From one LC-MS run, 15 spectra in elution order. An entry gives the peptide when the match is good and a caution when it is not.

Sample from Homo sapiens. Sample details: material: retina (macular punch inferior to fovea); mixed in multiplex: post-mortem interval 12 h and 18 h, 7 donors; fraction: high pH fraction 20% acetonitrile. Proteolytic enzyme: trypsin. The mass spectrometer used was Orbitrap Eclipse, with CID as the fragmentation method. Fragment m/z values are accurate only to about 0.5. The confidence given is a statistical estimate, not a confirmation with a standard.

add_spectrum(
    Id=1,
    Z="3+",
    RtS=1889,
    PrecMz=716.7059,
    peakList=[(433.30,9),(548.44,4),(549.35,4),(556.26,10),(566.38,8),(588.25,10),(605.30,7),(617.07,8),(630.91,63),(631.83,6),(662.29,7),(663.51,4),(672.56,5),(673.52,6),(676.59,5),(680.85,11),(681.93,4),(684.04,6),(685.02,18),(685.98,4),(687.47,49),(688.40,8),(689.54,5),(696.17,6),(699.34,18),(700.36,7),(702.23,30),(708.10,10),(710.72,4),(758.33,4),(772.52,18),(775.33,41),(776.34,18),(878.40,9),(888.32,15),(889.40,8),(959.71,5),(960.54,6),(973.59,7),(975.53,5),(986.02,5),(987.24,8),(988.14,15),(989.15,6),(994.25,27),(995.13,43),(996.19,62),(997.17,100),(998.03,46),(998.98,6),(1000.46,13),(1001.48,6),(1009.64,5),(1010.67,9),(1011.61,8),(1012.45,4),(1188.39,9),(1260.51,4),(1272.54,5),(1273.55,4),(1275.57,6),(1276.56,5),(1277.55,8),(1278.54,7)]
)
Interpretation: [TMTpro]-GRP[Oxidation]GTP[Oxidation]GTAEIP[Oxidation]GP[Oxidation]P[Oxidation]GFR
Estimated confidence: about even, 50%
Alternatives: another sequence or form (about even, 50%)
Matched peaks:
ion	m/z
b9^2+	566.38
y5-NH3	588.25
y5	605.30
b10^2+	630.91
y6	662.29
b11^2+	687.47
y7-NH3	758.33
b13^2+	772.52
y7	775.33
y7 13C	776.34
y8	888.32
y8 13C	889.40
b17^2+	987.24
y9-NH3	1000.46
y9-NH3 13C	1001.48
b10	1260.51

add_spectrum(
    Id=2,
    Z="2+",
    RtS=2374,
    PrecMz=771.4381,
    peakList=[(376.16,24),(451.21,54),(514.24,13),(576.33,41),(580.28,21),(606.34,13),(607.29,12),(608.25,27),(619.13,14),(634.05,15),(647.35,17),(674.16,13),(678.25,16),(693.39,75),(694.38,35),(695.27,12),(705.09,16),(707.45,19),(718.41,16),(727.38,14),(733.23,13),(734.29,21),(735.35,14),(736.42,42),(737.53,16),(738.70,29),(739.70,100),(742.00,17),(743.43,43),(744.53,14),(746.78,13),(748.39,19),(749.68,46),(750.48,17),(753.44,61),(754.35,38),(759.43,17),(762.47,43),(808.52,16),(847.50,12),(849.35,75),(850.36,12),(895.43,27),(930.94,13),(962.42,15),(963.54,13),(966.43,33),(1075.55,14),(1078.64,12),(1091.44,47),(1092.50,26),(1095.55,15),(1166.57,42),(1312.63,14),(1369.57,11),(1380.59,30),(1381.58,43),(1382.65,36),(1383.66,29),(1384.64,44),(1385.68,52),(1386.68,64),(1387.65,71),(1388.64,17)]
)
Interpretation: [TMTpro]-AAQ[Deamidated]ASDLEK[TMTpro]
Estimated confidence: almost certain, 99%
Alternatives: none in contention
Mods: a TMTpro tag on the N-terminus, deamidation on Q3 and a TMTpro tag on K9 | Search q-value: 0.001
Matched peaks:
ion	m/z
b1	376.16
y1	451.21
b3	576.33
y2	580.28
b4	647.35
y3	693.39
y3 13C	694.38
b5	734.29
prec-H2O^2+	762.47
y4	808.52
b6	849.35
b6 13C	850.36
y5	895.43
b7	962.42
y6	966.43
b8	1091.44
b8 13C	1092.50
y7	1095.55
y8	1166.57

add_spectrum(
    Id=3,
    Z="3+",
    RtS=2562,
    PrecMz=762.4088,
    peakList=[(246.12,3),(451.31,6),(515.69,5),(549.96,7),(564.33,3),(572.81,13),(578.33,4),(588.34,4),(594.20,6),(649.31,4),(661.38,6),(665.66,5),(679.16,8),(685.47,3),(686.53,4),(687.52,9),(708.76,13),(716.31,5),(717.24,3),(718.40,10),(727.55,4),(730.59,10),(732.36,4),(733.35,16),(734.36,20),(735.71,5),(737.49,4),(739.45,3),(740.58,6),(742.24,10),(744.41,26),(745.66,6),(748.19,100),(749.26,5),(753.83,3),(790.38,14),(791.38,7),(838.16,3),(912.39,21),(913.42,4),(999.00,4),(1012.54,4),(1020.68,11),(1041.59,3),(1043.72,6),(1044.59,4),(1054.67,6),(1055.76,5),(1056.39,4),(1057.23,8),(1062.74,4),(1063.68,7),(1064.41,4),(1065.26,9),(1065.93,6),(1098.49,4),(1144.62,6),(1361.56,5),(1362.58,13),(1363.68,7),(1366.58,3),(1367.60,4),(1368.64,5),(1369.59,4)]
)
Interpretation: [TMTpro]-RPQSQER[Deamidated]WPVQAAAEAR
Estimated confidence: more likely than not, 80%
Alternatives: [TMTpro]-RPQSQ[Deamidated]ERWPVQAAAEAR (less likely, 5%); another sequence or form (less likely, 15%)
These differ only in where the modification sits.
Matched peaks under the best match:
ion	m/z
y2	246.12
b5^2+	451.31
y10^2+	549.96
y6	588.34
b3	686.53
b8^2+	687.52
y7	716.31
y13-H2O^2+	748.19
y9	912.39
y9 13C	913.42
b6-H2O	1012.54
b15^2+	1020.68
y10	1098.49

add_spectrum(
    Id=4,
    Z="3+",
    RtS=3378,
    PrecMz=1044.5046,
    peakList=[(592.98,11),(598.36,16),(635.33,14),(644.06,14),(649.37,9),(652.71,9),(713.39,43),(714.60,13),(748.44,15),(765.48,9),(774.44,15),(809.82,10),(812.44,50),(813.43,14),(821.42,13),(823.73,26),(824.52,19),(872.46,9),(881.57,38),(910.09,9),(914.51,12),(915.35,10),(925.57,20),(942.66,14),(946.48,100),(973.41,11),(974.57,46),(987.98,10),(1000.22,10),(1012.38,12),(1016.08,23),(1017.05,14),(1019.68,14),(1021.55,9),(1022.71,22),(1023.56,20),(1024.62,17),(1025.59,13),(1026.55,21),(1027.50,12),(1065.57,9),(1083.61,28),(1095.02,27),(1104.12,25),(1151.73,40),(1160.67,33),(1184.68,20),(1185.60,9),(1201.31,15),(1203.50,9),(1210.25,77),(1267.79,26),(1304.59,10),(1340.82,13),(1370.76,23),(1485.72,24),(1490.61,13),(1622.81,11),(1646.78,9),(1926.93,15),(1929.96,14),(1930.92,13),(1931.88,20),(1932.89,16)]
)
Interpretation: [TMTpro]-HTQENC[Carbamidomethyl]ETWGVN[Deamidated]GETGTLVDM[Oxidation]K[TMTpro]
Estimated confidence: almost certain, 99%
Alternatives: none in contention
Mods: a TMTpro tag on the N-terminus, carbamidomethylation on C6, deamidation on N12, oxidation on M21 and a TMTpro tag on K22 | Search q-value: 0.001
Matched peaks:
ion	m/z
y8^2+	592.98
y2	598.36
b8^2+	652.71
y3	713.39
b10^2+	774.44
y4	812.44
y4 13C	813.43
y13^2+	821.42
b12-H2O^2+	872.46
b12^2+	881.57
b13^2+	910.09
b5 or y14^2+	914.51
y5	925.57
b14^2+	974.57
b15-H2O^2+	1016.08
y6	1026.55
y6 13C	1027.50
y7-H2O	1065.57
y7	1083.61
b17-H2O^2+	1095.02
b17^2+	1104.12
b18-H2O^2+	1151.73
b18^2+	1160.67
y8	1184.68
y8 13C	1185.60
b19-H2O^2+	1201.31
b7	1203.50
b19^2+	1210.25
b20^2+	1267.79
b8	1304.59
y10	1370.76
y11	1485.72
b9	1490.61
b11	1646.78

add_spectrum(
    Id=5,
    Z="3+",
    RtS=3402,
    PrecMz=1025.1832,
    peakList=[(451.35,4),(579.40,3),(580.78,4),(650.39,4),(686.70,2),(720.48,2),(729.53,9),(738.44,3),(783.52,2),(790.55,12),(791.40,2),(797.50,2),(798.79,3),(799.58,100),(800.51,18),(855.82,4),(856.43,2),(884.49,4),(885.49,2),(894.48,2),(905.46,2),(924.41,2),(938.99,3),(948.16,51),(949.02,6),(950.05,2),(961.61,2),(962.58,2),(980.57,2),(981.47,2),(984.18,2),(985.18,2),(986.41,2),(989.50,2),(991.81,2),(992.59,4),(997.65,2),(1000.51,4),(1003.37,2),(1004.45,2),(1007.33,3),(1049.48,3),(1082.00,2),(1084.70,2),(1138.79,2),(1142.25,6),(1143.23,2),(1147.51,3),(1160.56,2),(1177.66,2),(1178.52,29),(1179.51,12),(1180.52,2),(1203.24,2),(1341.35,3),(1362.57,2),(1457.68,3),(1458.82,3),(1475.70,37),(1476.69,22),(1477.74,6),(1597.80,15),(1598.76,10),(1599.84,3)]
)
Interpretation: unidentified

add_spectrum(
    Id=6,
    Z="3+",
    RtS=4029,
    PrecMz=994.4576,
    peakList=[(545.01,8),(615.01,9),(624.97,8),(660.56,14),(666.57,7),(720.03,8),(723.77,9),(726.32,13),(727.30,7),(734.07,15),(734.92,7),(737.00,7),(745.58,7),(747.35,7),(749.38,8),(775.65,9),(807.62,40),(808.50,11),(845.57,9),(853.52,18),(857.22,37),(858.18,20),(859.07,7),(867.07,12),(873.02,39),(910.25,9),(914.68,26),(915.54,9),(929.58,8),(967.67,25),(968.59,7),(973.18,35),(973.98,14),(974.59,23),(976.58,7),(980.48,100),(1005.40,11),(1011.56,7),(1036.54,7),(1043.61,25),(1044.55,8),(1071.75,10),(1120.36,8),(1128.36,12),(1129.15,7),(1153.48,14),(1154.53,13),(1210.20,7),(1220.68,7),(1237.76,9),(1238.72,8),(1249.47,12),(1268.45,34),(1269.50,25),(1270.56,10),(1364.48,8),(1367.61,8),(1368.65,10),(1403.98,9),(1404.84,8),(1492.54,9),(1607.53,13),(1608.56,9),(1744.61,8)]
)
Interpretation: [TMTpro]-VTSFR[Deamidated]DLIHDQDEDEEEEEGQR
Estimated confidence: more likely than not, 80%
Alternatives: another sequence or form (less likely, 20%)
Matched peaks:
ion	m/z
b10^2+	745.58
y6	747.35
b12^2+	867.07
y14^2+	873.02
y15^2+	929.58
y8	1005.40
b6	1011.56
y17^2+	1043.61
y9	1120.36
b8-NH3	1220.68
b8	1237.76
b8 13C	1238.72
y10	1249.47
y11	1364.48
b21^2+	1403.98
y12	1492.54
y13	1607.53
y13 13C	1608.56
y14	1744.61

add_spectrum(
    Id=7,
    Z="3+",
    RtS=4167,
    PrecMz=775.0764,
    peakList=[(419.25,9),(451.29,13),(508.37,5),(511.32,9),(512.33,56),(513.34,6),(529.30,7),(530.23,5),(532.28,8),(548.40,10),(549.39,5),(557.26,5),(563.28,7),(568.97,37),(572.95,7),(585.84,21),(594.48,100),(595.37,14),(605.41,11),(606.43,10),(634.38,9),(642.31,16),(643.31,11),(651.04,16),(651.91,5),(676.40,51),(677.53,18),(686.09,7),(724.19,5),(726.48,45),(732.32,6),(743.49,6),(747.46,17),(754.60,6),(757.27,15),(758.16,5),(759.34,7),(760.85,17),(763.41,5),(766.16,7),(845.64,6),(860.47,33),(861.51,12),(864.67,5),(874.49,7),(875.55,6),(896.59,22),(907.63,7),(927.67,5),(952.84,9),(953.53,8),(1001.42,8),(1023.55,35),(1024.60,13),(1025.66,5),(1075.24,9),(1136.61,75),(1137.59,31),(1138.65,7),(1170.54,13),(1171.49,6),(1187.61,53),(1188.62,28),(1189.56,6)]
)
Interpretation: [TMTpro]-ITDPEYLPSEQDVLR[Deamidated]SR
Estimated confidence: more likely than not, 80%
Alternatives: [TMTpro]-ITDPEYLPSEQ[Deamidated]DVLRSR (less likely, 5%); another sequence or form (less likely, 15%)
These differ only in where the modification sits.
Matched peaks under the best match:
ion	m/z
y3	419.25
b6^2+	512.33
y4	532.28
b7^2+	568.97
y10^2+	594.48
b3	634.38
y11^2+	651.04
y12^2+	732.32
y14^2+	845.64
b5	860.47
b5 13C	861.51
y7	874.49
b13^2+	896.59
b6	1023.55
b6 13C	1024.60
b16^2+	1075.24
b7	1136.61
b7 13C	1137.59
y10-NH3	1170.54
y10-NH3 13C	1171.49
y10	1187.61
y10 13C	1188.62

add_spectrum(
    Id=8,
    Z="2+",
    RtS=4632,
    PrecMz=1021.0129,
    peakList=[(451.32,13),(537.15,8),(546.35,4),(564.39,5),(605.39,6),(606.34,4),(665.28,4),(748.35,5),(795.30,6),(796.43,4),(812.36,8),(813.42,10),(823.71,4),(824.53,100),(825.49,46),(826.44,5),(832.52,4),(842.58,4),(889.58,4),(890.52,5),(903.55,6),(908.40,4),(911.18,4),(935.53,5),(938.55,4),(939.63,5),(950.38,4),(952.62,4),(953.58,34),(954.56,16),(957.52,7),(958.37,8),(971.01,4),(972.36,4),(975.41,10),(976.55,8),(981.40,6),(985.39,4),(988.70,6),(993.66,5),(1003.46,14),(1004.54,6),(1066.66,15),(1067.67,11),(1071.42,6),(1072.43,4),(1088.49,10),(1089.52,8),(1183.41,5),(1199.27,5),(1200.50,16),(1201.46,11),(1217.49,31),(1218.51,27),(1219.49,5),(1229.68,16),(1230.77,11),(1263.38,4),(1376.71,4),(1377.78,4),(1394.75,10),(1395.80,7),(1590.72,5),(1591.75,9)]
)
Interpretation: YEEENFYLEPYLK[TMTpro]
Estimated confidence: almost certain, 99%
Alternatives: none in contention
Mods: a TMTpro tag on K13 | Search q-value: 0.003
Matched peaks:
ion	m/z
y1	451.32
y2-H2O	546.35
y2	564.39
b5	665.28
b6-NH3	795.30
b6-NH3 13C	796.43
b6	812.36
y4	824.53
y4 13C	825.49
y5-H2O	935.53
y12^2+	939.63
y5	953.58
y5 13C	954.56
b7-H2O	957.52
b7-NH3	958.37
b7	975.41
y6	1066.66
y6 13C	1067.67
b8-NH3	1071.42
b8-NH3 13C	1072.43
b8	1088.49
b8 13C	1089.52
b9-NH3	1200.50
b9-NH3 13C	1201.46
b9	1217.49
b9 13C	1218.51
y7	1229.68
y7 13C	1230.77
y8	1376.71
b12	1590.72

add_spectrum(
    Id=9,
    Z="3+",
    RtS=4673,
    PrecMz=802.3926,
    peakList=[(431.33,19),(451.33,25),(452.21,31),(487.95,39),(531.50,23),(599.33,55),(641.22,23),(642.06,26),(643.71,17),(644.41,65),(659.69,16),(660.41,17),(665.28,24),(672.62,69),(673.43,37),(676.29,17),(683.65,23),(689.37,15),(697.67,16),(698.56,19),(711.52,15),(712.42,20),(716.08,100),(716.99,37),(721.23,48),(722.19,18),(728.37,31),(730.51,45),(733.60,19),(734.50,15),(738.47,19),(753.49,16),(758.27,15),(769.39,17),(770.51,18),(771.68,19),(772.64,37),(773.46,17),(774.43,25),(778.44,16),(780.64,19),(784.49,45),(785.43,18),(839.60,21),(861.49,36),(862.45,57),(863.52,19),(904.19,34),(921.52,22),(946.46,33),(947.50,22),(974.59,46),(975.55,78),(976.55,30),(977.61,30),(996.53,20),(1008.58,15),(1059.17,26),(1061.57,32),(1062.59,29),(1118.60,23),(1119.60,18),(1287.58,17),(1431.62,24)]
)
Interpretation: [TMTpro]-EELNAISGPN[Deamidated]EFAEFYNR
Estimated confidence: more likely than not, 80%
Alternatives: another sequence or form (less likely, 20%)
Matched peaks:
ion	m/z
y3	452.21
b7^2+	531.50
y4	599.33
y10^2+	644.41
y11^2+	672.62
b3	676.29
y5	728.37
b11^2+	730.51
y13^2+	772.64
b13^2+	839.60
b5	861.49
b14^2+	904.19
y7	946.46
y7 13C	947.50
b6	974.59
b16^2+	1059.17
b7	1061.57
b8	1118.60
b8 13C	1119.60
y10	1287.58
y12	1431.62

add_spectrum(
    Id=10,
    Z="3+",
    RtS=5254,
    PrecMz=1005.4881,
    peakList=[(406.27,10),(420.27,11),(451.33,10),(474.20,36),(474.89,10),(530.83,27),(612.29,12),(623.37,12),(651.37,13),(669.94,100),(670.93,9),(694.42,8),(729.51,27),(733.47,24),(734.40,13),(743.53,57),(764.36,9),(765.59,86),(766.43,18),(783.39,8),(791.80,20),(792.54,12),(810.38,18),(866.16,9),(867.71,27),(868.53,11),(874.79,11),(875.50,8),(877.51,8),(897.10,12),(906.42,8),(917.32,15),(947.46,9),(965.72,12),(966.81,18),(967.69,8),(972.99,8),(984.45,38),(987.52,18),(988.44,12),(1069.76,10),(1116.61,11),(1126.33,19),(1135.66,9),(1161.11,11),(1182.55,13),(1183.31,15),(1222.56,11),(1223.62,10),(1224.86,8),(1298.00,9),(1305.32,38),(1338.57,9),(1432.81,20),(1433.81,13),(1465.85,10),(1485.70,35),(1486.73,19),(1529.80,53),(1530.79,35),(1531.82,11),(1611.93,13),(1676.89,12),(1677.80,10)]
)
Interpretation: [TMTpro]-N[Deamidated]TC[Carbamidomethyl]EHIYDFPPLSEELISEM[Oxidation]IR
Estimated confidence: almost certain, 98%
Alternatives: none in contention
Mods: a TMTpro tag on the N-terminus, deamidation on N1, carbamidomethylation on C3 and oxidation on M20 | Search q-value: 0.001
Matched peaks:
ion	m/z
b1	420.27
b5^2+	474.20
b6^2+	530.83
b7^2+ or y10^2+	612.29
y5	651.37
b8^2+	669.94
b9^2+	743.53
y6	764.36
y13^2+	765.59
b10^2+	791.80
b4	810.38
y7	877.51
b5	947.46
b15^2+	1069.76
b16^2+	1126.33
y9	1135.66
b17^2+	1182.55
y10	1222.56
y21^2+	1298.00
b8	1338.57
y12	1432.81
y12 13C	1433.81
b9	1485.70
b9 13C	1486.73
y13	1529.80
y13 13C	1530.79
y14	1676.89
y14 13C	1677.80

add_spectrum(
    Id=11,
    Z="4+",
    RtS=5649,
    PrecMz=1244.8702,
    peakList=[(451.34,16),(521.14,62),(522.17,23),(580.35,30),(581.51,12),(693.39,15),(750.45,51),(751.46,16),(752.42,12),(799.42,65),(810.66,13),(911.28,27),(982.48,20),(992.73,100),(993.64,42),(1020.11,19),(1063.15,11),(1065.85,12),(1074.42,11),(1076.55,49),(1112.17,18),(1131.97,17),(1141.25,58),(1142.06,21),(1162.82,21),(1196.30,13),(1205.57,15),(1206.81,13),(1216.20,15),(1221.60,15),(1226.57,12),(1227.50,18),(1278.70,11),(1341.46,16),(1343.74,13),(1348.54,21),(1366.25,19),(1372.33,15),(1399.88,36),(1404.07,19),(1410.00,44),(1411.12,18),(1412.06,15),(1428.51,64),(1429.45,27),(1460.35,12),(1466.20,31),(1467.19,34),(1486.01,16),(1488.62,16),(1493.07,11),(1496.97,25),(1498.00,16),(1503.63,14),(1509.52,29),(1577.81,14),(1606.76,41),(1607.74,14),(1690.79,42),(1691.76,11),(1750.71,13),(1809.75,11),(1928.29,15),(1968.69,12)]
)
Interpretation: [TMTpro]-RNPSNQSSLESDSNYPSISTSEIGDTEDALQQVEEIGLEK[TMTpro] at M+1
Estimated confidence: about even, 60%
Alternatives: [TMTpro]-RNPSN[Deamidated]QSSLESDSNYPSISTSEIGDTEDALQQVEEIGLEK[TMTpro] (less likely, 10%); [TMTpro]-RN[Deamidated]PSNQSSLESDSNYPSISTSEIGDTEDALQQVEEIGLEK[TMTpro] (less likely, 10%); [TMTpro]-RNPSNQSSLESDSN[Deamidated]YPSISTSEIGDTEDALQQVEEIGLEK[TMTpro] (less likely, 10%); another sequence or form (less likely, 10%)
Deamidation and a 13C precursor both add about 1 Da.
Matched peaks under the best match:
ion	m/z
y1	451.34
y2	580.35
y2 13C	581.51
y3	693.39
y4	750.45
y4 13C	751.46
b12^2+	810.66
b14^2+	911.28
y6 or b15^2+	992.73
b18^2+	1141.25
b20-NH3^2+ or b20-H2O^2+	1226.57
b21^2+	1278.70
y22^2+ or y9	1348.54
b23^2+	1399.88
b24^2+	1428.51
b25^2+	1486.01
y25^2+	1496.97
b30^2+	1750.71
b33^2+	1928.29

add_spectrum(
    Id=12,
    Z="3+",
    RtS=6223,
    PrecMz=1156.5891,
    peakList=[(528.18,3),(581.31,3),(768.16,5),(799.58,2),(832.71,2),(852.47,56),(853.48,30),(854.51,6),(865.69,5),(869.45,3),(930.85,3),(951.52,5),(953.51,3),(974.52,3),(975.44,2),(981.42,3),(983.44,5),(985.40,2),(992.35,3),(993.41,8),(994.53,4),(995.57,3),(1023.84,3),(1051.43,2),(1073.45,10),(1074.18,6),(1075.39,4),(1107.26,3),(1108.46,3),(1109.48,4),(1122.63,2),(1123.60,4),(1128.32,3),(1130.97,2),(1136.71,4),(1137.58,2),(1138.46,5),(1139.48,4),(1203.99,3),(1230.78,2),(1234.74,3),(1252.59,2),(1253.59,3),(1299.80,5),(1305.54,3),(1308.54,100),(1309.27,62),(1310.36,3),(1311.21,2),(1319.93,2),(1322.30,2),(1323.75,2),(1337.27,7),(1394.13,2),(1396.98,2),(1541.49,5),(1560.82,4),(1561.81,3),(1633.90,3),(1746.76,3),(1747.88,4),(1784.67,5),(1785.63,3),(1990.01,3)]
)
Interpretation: [TMTpro]-LQEQEEEELQ[Deamidated]SVLEGVADGQVPPSAIDPR
Estimated confidence: about even, 50%
Alternatives: [TMTpro]-LQEQEEEELQSVLEGVADGQ[Deamidated]VPPSAIDPR (less likely, 20%); another sequence or form (less likely, 30%)
These differ only in where the modification sits.
Matched peaks under the best match:
ion	m/z
y8	852.47
y8 13C	853.48
y9	951.52
b16^2+	1073.45
y11	1136.71
y11 13C	1137.58
b21^2+	1308.54
b26^2+	1541.49
b12	1747.88
b14	1990.01

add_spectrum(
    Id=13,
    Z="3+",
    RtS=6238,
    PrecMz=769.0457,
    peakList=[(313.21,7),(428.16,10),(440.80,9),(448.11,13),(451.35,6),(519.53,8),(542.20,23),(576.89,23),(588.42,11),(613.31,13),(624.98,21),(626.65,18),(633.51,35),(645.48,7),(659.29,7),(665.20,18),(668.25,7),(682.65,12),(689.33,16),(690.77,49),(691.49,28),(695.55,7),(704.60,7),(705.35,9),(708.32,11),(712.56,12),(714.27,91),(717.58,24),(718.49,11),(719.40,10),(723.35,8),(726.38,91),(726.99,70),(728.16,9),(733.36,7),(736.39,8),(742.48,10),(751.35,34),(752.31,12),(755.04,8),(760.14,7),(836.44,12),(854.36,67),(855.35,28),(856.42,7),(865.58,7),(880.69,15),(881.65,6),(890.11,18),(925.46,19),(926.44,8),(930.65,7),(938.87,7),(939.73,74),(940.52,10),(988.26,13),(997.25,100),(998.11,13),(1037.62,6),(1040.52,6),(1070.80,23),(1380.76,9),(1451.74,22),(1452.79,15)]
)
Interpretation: [TMTpro]-AIVEYR[Deamidated]DLDAPDDVDFF
Estimated confidence: highly likely, 90%
Alternatives: none in contention
Mods: a TMTpro tag on the N-terminus and citrullination on R6 | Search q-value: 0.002
Matched peaks:
ion	m/z
y2	313.21
y3	428.16
b6^2+	519.53
b7^2+	576.89
b3	588.42
b8^2+	633.51
b9^2+	690.77
y12-H2O^2+	704.60
b4	717.58
b4 13C	718.49
b10^2+	726.38
y7-H2O	836.44
y7	854.36
y7 13C	855.35
b5	880.69
b5 13C	881.65
b13^2+	890.11
y8	925.46
y8 13C	926.44
b14-H2O^2+	930.65
b14^2+	939.73
b15-H2O^2+	988.26
b15^2+	997.25
b6	1037.62
y9	1040.52
b16^2+	1070.80
b9	1380.76
b10	1451.74
b10 13C	1452.79

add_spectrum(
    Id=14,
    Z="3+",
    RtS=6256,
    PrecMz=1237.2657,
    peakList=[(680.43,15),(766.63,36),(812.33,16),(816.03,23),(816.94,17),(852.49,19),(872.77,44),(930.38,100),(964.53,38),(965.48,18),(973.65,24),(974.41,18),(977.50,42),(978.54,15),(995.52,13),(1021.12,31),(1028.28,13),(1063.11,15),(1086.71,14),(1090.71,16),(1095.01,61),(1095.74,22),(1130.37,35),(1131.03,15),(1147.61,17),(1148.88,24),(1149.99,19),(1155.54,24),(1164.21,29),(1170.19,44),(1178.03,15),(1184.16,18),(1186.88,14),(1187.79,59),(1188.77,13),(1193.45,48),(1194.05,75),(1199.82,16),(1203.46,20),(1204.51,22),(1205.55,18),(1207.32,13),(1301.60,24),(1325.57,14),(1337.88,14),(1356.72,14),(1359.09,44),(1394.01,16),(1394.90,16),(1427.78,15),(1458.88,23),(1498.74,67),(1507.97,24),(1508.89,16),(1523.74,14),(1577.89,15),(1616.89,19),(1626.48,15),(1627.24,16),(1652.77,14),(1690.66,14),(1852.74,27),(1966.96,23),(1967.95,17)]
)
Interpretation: [TMTpro]-DLGMMIHEQGDVIDSIEANVENAEVHVQQAN
Estimated confidence: almost certain, 99%
Alternatives: none in contention
Mods: a TMTpro tag on the N-terminus | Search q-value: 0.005
Matched peaks:
ion	m/z
b9^2+	680.43
b11^2+	766.63
b12^2+	816.03
b5	852.49
b13^2+	872.77
b14^2+	930.38
b15-H2O^2+	964.53
b15^2+	973.65
y9-H2O	977.50
y9-H2O 13C	978.54
y9	995.52
b16-H2O^2+	1021.12
b17^2+	1095.01
b18^2+	1130.37
y21^2+	1147.61
b19-H2O^2+	1178.03
b30^3+	1193.45
b21^2+	1301.60
y12	1337.88
b23^2+	1394.01
b25-H2O^2+	1498.74
b25^2+	1507.97
b27-H2O^2+	1616.89
y18	1966.96
y18 13C	1967.95

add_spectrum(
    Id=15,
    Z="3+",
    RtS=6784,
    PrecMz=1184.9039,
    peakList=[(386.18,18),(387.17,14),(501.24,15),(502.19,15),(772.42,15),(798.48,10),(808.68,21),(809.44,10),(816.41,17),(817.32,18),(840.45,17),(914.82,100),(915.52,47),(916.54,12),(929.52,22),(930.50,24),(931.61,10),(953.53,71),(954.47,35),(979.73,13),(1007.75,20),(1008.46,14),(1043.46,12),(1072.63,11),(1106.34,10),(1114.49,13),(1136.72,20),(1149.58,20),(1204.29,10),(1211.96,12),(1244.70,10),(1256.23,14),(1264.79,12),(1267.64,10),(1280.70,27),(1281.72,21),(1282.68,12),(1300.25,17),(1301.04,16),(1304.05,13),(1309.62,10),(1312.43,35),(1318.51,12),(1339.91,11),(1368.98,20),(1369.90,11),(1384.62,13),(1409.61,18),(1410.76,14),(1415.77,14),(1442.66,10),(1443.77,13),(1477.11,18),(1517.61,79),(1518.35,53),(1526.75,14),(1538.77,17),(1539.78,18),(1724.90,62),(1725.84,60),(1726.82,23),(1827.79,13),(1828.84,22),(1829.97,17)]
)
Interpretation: [TMTpro]-SLGYDLPMVEEGEPDPEFEAILDTVDPN[Deamidated]R
Estimated confidence: less likely, 35%
Alternatives: another sequence or form (more likely than not, 65%)
Matched peaks:
ion	m/z
y3	387.17
y4	502.19
y7	817.32
b5	840.45
y16^2+	914.82
y8	930.50
y8 13C	931.61
b6	953.53
b6 13C	954.47
y17^2+	979.73
y18^2+ or b16-H2O^2+	1008.46
y9	1043.46
y19^2+	1072.63
y10	1114.49
b9	1280.70
b9 13C	1281.72
b21^2+	1312.43
b22^2+	1368.98
b10	1409.61
b10 13C	1410.76
b25-H2O^2+	1517.61
b11	1538.77
b11 13C	1539.78
b13	1724.90
b13 13C	1725.84
y16	1828.84
y16 13C	1829.97